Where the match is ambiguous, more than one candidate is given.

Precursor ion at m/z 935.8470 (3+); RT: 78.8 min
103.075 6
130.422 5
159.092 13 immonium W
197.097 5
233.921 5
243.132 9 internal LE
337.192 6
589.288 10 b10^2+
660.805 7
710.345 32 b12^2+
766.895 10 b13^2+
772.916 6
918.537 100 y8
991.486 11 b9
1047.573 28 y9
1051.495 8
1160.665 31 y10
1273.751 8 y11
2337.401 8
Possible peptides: {"LVHTQEPGEWLELLLEPGSLYILR": 0.90}
Molecular formula: C131H205N31O37 | Theoretical neutral mass: 2804.5113 Da | Intensity explained: 82% | Cleavages seen: 7 of 23 | Protein: Alpha-ketoglutarate-dependent dioxygenase alkB homolog 7, mitochondrial (ALKBH7, Q9BT30) | Measured neutral mass: 2804.519 Da

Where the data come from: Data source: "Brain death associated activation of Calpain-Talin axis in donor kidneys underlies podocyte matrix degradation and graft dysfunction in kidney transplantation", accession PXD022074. Organism(s): Homo sapiens. Proteins were subjected to digestion with trypsin. The spectra were recorded on Q Exactive HF.